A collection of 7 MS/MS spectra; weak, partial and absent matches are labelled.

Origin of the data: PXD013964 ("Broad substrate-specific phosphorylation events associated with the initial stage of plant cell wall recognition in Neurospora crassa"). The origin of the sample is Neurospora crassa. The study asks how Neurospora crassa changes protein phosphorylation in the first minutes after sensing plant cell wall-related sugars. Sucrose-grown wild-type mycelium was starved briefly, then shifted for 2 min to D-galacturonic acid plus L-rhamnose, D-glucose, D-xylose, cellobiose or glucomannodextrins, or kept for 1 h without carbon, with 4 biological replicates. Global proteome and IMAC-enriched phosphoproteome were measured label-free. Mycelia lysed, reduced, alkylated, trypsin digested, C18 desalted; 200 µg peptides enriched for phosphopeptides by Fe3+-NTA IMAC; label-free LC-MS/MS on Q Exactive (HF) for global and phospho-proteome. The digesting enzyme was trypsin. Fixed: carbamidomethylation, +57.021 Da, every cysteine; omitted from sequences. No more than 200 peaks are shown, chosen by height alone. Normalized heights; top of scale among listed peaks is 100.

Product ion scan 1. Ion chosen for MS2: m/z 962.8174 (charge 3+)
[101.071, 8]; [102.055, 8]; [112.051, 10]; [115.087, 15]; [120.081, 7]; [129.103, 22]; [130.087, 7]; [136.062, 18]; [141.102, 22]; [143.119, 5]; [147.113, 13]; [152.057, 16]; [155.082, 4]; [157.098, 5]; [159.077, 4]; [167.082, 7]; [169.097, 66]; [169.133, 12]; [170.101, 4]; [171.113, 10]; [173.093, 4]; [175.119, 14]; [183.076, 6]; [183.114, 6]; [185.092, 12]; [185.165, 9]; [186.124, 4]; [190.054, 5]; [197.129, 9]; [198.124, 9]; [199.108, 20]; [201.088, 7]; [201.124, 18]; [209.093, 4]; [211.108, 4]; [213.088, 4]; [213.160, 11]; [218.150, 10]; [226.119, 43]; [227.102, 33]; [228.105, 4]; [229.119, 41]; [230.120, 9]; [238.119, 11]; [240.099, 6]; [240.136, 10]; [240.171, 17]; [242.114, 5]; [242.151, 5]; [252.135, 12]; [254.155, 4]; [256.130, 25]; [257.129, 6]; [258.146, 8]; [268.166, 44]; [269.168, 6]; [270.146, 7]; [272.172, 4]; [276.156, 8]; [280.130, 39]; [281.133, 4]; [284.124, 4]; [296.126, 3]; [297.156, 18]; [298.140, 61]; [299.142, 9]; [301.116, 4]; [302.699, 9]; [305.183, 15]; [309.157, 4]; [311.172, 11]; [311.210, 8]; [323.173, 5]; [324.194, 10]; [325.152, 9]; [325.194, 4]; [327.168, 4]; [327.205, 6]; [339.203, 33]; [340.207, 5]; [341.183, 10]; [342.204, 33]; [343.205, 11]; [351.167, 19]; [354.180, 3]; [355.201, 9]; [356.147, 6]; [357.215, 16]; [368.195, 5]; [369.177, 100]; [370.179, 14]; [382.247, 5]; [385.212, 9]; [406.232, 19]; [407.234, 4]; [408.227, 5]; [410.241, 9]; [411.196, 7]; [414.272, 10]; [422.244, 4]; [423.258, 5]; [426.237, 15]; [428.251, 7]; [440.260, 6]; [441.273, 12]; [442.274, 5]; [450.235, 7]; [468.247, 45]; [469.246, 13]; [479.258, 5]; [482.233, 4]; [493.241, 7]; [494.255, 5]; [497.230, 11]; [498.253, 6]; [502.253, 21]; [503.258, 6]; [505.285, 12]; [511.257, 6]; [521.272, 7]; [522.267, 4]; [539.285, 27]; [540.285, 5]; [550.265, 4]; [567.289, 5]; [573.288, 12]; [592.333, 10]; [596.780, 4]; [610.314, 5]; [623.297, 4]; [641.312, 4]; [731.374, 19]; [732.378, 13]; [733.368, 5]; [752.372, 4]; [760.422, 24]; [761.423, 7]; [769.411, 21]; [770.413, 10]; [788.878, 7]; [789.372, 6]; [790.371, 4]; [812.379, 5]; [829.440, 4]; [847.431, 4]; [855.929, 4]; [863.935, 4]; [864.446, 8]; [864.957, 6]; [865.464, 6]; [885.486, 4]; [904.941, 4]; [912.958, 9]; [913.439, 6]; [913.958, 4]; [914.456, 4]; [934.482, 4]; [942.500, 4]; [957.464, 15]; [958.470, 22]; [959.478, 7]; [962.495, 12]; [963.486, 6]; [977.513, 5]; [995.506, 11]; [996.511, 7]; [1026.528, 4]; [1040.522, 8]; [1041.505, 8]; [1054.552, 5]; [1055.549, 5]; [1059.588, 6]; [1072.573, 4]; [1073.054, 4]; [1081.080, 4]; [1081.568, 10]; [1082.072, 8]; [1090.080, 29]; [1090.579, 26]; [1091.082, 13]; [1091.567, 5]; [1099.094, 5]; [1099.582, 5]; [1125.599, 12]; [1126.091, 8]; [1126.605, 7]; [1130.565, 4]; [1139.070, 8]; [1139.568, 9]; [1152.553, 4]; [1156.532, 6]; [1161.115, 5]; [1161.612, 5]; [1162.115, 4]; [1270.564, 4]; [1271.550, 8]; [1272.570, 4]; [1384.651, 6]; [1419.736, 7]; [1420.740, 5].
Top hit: [Acetyl]-ASPAVAAPQANGVTTLSRPQS[Phospho]PASVTSAK (prob. 0.70) / [Acetyl]-ASPAVAAPQANGVTTLS[Phospho]RPQSPASVTSAK (prob. 0.10) / another sequence or form (prob. 0.20)
Precursor neutral mass: 2885.430 Da
Ion assignments under the best match:
147.113  y1
218.150  y2
305.183  y3
406.232  y4
592.333  y6
760.422  y8
855.929  y16++
1139.070  y22++
201.088  b2
298.140  b3
369.177  b4
468.247  b5
539.285  b6
129.103  y1-H2O
130.087  y1-NH3
201.124  y2-NH3
829.440  y9-H3PO4
479.258  y10-H3PO4++
1054.552  y11-H3PO4
1090.080  y22-H3PO4++
1130.565  y22-NH3++
1125.599  y23-H3PO4++
1161.115  y24-H3PO4++
183.076  b2-H2O
280.130  b3-H2O
351.167  b4-H2O
450.235  b5-H2O
521.272  b6-H2O
173.093  a2
270.146  a3
341.183  a4
238.119  int. SPA-H2O
240.136  int. AAP
242.151  int. AVA
256.130  int. SPA
258.146  int. GVT
268.166  int. PAV
297.156  int. APQ
339.203  int. PAVA
355.201  int. SPAV
368.195  int. AAPQ
410.241  int. PAVAA
567.289  int. PQANGV
101.071  imm. Q
269.168  int. PAV isotope
281.133  b3-H2O isotope
299.142  b3 isotope
340.207  int. PAVA isotope
370.179  b4 isotope
407.234  y4 isotope
469.246  b5 isotope
540.285  b6 isotope
761.423  y8 isotope
1055.549  y11-H3PO4 isotope
1090.579  y22-H3PO4++ isotope
1091.082  y22-H3PO4++ 2nd isotope
1126.091  y23-H3PO4++ isotope
1139.568  y22++ isotope
1161.612  y24-H3PO4++ isotope
1162.115  y24-H3PO4++ 2nd isotope

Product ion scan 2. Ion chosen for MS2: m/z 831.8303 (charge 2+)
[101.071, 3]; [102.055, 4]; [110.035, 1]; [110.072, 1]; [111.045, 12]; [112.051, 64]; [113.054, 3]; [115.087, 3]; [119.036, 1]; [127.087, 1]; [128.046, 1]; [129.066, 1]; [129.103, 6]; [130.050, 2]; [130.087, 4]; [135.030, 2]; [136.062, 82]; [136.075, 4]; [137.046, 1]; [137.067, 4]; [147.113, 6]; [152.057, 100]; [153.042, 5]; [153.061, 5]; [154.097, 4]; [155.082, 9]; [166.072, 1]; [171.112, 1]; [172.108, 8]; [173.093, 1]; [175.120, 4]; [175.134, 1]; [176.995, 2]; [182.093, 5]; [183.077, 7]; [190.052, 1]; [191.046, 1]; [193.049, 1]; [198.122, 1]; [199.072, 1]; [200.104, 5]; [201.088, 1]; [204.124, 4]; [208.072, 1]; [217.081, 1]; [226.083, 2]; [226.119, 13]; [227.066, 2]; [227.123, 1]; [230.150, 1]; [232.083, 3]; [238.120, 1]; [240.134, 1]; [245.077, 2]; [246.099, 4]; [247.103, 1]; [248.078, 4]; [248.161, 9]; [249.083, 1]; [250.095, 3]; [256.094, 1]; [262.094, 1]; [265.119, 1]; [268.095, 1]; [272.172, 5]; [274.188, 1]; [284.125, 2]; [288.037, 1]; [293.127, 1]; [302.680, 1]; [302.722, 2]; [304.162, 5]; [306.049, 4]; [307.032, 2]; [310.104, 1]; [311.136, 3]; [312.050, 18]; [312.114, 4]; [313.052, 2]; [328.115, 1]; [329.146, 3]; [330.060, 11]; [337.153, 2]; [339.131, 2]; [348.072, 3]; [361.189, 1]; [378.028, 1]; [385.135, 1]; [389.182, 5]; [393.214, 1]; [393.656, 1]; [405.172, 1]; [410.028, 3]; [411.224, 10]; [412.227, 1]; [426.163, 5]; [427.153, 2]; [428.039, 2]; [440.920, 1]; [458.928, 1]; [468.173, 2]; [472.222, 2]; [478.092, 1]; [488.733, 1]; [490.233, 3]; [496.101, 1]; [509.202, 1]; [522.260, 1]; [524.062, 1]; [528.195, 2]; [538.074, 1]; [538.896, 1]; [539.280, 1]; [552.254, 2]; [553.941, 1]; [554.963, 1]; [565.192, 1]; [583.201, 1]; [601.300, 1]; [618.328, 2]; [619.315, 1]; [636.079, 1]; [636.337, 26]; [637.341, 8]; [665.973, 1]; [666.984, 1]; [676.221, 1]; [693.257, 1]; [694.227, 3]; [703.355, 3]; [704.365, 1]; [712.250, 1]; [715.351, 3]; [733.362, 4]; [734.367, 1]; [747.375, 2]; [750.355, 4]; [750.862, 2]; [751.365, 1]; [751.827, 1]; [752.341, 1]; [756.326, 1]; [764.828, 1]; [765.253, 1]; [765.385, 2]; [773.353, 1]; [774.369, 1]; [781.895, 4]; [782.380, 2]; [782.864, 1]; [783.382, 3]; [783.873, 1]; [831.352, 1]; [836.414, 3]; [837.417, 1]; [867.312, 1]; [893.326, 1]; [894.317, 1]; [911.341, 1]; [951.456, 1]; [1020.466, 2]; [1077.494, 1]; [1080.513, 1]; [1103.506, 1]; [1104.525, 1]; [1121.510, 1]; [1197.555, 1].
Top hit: QAEDTS[Phospho]DAEPQYTK (prob. 0.95) / QAEDT[Phospho]SDAEPQYTK (prob. 0.05)
Precursor neutral mass: 1661.646 Da
Ion assignments under the best match:
147.113  y1
248.161  y2
411.224  y3
539.280  y4
636.337  y5
765.385  y6
836.414  y7
200.104  b2
329.146  b3
129.103  y1-H2O
130.087  y1-NH3
230.150  y2-H2O
393.214  y3-H2O
522.260  y4-NH3
618.328  y5-H2O
619.315  y5-NH3
747.375  y6-H2O
1020.466  y9-H3PO4
1121.510  y10-H3PO4
182.093  b2-H2O
183.077  b2-NH3
311.136  b3-H2O
426.163  b4-H2O
528.195  b5-NH3
101.071  a1
172.108  a2
389.182  int. PQY
490.233  int. PQYT
102.055  imm. E
136.075  imm. Y
412.227  y3 isotope
637.341  y5 isotope
837.417  y7 isotope

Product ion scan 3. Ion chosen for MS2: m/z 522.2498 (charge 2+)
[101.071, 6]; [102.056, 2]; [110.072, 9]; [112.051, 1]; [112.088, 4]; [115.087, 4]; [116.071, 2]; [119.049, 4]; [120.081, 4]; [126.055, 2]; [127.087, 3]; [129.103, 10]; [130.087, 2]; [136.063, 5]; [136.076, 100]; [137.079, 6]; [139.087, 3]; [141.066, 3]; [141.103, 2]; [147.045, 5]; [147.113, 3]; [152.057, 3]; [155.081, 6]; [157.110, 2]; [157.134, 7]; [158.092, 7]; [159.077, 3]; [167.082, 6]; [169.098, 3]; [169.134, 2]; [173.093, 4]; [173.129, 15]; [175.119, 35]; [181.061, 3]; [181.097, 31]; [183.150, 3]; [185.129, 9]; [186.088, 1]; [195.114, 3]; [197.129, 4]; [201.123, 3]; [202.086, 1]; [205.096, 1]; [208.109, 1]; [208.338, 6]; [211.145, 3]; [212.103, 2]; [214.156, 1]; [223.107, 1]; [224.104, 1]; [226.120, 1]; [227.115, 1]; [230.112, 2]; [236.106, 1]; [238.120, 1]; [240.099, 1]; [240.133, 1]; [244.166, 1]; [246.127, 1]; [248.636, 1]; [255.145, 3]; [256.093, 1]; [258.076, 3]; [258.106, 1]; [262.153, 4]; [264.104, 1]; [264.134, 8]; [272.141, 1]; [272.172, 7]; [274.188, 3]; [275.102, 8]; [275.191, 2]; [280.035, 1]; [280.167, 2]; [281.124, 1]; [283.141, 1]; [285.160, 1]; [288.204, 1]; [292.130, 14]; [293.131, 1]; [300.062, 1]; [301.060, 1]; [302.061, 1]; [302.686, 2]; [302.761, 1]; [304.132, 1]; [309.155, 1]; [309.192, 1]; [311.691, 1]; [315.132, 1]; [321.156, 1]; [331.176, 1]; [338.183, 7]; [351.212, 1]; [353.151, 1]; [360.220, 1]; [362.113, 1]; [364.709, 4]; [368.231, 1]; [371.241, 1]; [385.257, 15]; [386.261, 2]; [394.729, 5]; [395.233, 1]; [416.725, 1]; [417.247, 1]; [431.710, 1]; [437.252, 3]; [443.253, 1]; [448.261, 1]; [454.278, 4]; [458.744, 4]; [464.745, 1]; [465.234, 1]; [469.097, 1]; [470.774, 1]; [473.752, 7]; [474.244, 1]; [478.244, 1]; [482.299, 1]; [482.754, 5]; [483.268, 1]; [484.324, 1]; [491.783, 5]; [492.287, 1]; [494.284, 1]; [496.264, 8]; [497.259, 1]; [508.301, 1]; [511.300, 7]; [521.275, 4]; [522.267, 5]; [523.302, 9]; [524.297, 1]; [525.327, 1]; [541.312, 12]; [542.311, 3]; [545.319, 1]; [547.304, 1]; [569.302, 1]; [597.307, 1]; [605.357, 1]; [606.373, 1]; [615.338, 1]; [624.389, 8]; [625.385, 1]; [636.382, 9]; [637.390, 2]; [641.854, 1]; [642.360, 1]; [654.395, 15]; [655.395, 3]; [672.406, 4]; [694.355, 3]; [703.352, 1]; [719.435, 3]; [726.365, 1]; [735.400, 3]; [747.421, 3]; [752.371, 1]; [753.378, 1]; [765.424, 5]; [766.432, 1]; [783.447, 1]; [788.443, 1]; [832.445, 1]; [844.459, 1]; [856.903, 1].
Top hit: YQISS[Phospho]PIR (prob. 0.95) / YQIS[Phospho]SPIR (prob. 0.05)
Precursor neutral mass: 1042.485 Da
Ion assignments under the best match:
175.119  y1
288.204  y2
385.257  y3
752.371  y6
292.130  b2
157.110  y1-H2O
158.092  y1-NH3
368.231  y3-NH3
454.278  y4-H3PO4
541.312  y5-H3PO4
654.395  y6-H3PO4
431.710  y7-H2O++
275.102  b2-NH3
474.244  b4-H2O
264.134  a2
101.071  imm. Q
112.088  imm. R-NH3
136.076  imm. Y
137.079  imm. Y isotope
293.131  b2 isotope
386.261  y3 isotope
542.311  y5-H3PO4 isotope
655.395  y6-H3PO4 isotope
753.378  y6 isotope

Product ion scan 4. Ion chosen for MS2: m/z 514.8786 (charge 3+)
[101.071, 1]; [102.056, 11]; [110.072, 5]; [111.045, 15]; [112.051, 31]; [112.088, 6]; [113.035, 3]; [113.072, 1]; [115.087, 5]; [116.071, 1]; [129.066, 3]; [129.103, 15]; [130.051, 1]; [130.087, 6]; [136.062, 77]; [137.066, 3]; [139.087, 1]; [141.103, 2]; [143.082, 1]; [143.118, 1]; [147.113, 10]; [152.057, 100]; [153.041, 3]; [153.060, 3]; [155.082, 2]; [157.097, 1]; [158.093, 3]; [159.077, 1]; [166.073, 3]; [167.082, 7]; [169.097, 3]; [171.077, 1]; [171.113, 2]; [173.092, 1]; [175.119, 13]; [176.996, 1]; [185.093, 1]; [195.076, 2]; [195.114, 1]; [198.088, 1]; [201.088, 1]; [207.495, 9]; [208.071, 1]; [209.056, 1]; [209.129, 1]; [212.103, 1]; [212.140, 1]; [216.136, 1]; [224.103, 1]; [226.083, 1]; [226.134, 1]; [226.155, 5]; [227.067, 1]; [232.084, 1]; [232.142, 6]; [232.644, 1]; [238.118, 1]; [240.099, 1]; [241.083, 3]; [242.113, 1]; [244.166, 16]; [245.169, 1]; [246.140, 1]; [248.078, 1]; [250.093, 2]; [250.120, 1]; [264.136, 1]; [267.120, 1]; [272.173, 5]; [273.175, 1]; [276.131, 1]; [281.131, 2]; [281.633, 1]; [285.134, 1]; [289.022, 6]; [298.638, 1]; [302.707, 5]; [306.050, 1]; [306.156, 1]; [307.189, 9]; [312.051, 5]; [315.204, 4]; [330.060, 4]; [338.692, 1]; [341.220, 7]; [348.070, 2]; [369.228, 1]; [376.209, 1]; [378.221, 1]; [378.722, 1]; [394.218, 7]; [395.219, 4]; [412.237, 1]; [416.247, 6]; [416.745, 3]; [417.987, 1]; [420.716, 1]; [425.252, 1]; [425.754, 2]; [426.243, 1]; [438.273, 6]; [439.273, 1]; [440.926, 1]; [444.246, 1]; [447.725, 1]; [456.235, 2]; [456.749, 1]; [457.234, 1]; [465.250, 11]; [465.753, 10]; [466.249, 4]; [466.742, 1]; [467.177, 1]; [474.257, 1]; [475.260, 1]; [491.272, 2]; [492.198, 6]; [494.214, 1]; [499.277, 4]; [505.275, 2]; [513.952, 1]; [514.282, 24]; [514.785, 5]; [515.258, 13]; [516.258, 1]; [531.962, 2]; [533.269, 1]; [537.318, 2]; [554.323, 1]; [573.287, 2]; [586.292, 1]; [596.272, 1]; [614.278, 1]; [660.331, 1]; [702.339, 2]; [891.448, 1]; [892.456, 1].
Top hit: KAEESS[Phospho]EEEEAPK (prob. 0.50) / KAEES[Phospho]SEEEEAPK (prob. 0.35)
Precursor neutral mass: 1541.614 Da
Ion assignments under the best match:
147.113  y1
244.166  y2
315.204  y3
444.246  y4
573.287  y5
702.339  y6
129.103  y1-H2O
130.087  y1-NH3
226.155  y2-H2O
494.214  y9-H3PO4++
614.278  b6-H3PO4
102.056  imm. E
245.169  y2 isotope

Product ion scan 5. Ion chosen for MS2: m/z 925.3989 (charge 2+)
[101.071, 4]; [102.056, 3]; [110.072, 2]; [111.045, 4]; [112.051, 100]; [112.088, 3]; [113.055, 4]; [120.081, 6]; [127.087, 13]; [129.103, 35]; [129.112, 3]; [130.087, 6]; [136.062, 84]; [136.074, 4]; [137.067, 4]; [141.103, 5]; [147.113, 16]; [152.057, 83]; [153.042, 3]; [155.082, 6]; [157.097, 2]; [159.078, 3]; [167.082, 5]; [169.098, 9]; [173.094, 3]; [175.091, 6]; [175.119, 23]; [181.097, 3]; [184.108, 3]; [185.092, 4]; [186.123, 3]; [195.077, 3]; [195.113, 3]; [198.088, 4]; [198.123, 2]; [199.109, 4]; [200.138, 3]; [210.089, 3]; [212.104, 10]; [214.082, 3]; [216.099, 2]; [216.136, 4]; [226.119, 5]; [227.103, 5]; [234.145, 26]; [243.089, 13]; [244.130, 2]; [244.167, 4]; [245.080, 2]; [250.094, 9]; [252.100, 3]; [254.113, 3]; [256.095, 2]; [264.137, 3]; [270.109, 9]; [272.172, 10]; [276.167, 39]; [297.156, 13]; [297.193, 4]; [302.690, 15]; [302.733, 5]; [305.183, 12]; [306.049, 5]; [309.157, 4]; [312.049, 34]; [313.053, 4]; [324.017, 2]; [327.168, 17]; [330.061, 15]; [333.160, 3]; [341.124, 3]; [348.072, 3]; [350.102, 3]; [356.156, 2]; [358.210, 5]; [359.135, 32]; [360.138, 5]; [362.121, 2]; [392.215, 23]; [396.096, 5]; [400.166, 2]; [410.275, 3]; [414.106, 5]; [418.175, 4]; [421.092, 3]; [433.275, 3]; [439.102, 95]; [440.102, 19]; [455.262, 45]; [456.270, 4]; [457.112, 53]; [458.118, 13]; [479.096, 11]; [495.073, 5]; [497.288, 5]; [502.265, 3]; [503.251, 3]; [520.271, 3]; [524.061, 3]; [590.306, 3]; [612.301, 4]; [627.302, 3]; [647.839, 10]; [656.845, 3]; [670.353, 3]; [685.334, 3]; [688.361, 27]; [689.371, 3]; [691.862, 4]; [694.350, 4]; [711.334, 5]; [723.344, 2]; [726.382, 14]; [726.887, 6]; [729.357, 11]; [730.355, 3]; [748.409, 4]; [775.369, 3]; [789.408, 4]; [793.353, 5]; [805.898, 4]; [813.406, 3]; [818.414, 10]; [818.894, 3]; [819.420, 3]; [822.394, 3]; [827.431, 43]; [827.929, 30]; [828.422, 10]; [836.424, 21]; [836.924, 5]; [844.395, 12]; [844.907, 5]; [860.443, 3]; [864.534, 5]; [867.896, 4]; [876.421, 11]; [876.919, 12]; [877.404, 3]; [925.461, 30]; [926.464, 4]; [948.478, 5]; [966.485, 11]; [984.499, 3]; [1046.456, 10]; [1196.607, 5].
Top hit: AMPSRS[Phospho]LS[Phospho]ATPAQSASK (prob. 0.40) / AMPS[Phospho]RSLS[Phospho]ATPAQSASK (prob. 0.40) / AMPS[Phospho]RS[Phospho]LSATPAQSASK (prob. 0.05) / another sequence or form (prob. 0.15)
Precursor neutral mass: 1848.783 Da
Ion assignments under the best match:
147.113  y1
234.145  y2
305.183  y3
392.215  y4
520.271  y5
688.361  y7
789.408  y8
860.443  y9
129.103  y1-H2O
130.087  y1-NH3
216.136  y2-H2O
502.265  y5-H2O
503.251  y5-NH3
670.353  y7-H2O
775.369  y15-H3PO4++
612.301  b6-H3PO4
175.091  a2
876.421  precursor-H3PO4++
101.071  imm. Q
112.088  imm. R-NH3
129.112  imm. R
876.919  precursor-H3PO4++ isotope

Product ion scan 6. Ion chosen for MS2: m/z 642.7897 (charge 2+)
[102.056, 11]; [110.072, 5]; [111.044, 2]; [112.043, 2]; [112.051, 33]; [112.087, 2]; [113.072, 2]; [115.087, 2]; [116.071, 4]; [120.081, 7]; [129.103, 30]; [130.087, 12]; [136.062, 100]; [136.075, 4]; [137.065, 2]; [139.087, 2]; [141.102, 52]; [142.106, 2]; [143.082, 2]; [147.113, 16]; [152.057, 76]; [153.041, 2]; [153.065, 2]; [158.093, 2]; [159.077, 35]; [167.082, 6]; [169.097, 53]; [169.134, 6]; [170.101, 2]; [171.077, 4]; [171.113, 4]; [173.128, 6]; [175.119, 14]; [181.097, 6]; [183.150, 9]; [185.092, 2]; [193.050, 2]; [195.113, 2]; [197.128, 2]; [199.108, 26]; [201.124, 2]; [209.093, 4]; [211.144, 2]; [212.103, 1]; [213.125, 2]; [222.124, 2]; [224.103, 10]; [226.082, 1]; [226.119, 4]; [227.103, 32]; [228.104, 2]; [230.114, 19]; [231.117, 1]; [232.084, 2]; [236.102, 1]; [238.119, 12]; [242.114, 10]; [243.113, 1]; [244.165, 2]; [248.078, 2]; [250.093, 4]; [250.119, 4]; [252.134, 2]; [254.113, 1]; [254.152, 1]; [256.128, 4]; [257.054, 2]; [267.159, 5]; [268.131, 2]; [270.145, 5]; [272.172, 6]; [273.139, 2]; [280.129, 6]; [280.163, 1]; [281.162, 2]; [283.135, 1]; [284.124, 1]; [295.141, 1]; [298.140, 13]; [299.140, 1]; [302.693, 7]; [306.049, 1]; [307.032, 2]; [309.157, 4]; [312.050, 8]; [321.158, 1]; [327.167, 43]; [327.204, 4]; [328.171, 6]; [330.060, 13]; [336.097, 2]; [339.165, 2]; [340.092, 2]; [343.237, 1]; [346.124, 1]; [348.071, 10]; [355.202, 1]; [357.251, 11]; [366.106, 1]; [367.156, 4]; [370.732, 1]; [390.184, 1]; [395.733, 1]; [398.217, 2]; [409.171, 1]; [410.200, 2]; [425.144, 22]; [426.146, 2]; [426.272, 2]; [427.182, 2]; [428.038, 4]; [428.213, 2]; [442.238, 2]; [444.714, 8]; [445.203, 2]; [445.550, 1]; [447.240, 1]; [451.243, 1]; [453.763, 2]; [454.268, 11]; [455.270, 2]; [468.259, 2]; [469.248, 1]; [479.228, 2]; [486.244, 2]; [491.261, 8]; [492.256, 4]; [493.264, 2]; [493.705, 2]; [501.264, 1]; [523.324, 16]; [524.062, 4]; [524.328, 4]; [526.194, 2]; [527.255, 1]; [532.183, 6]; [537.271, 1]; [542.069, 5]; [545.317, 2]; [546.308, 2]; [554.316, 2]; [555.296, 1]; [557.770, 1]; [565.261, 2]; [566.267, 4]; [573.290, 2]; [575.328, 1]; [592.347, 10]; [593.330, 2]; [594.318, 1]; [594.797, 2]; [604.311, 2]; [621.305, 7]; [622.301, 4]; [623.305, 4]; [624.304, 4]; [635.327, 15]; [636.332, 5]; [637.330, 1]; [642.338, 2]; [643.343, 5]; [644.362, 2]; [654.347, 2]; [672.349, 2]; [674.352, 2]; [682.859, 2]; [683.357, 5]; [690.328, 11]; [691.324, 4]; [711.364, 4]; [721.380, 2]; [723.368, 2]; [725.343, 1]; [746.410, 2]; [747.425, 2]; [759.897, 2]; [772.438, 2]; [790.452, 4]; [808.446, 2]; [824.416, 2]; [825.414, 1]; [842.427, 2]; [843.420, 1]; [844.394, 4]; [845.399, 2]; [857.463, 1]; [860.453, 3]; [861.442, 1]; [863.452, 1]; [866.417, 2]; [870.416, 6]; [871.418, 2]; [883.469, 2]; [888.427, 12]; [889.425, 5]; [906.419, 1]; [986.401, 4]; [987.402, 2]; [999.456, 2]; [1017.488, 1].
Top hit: KVEESVSTPAS[Phospho]A (prob. 0.90)
Precursor neutral mass: 1283.565 Da
Ion assignments:
257.054  y2
425.144  y4
526.194  y5
573.290  b5
672.349  b6
860.453  b8
159.077  y2-H3PO4
230.114  y3-H3PO4
327.167  y4-H3PO4
428.213  y5-H3PO4
211.144  b2-NH3
654.347  b6-H2O
842.427  b8-H2O
843.420  b8-NH3
644.362  a6
102.056  imm. E
231.117  y3-H3PO4 isotope
328.171  y4-H3PO4 isotope
426.146  y4 isotope

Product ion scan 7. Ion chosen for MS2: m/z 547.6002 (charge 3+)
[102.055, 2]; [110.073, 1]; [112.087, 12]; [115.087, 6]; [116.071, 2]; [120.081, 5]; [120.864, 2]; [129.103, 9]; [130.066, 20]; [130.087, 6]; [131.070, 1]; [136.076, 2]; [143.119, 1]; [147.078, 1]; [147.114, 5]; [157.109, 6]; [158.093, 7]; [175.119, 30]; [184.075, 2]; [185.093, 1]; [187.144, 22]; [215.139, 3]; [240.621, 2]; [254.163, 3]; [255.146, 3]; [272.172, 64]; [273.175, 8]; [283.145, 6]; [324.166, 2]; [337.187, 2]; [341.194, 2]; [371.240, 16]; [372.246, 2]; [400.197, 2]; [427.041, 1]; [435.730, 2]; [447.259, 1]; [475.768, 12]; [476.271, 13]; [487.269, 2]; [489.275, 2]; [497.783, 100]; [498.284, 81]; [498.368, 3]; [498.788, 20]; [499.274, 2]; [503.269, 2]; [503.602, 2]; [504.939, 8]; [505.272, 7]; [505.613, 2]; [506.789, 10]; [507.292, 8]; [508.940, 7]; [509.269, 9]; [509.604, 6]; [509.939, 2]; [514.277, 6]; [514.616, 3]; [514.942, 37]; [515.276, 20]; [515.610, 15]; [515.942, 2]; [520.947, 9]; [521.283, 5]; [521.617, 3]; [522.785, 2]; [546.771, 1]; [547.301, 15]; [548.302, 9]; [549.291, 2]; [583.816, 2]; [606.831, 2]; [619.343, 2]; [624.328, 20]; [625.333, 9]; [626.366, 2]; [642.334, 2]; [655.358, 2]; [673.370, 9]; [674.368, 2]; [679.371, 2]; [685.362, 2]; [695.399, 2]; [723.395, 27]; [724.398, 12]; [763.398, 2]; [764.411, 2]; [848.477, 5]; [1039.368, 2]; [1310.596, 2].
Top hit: RSSS[Phospho]VAGSRPGLSGSR (prob. 0.70) / RS[Phospho]SSVAGSRPGLSGSR (prob. 0.10) / RSS[Phospho]SVAGSRPGLSGSR (prob. 0.10)
Precursor neutral mass: 1639.779 Da
Ion assignments under the best match:
175.119  y1
673.370  y7
337.187  y7++
487.269  y10++
522.785  y11++
1310.596  y13
157.109  y1-H2O
158.093  y1-NH3
655.358  y7-H2O
514.277  y11-NH3++
606.831  y13-H3PO4++
400.197  b4-H3PO4
499.274  b5-H3PO4
435.730  b9-H3PO4++
514.942  precursor-H3PO4+++
112.087  imm. R-NH3
515.276  precursor-H3PO4+++ isotope
515.610  precursor-H3PO4+++ 2nd isotope
515.942  precursor-H3PO4+++ 3rd isotope
674.368  y7 isotope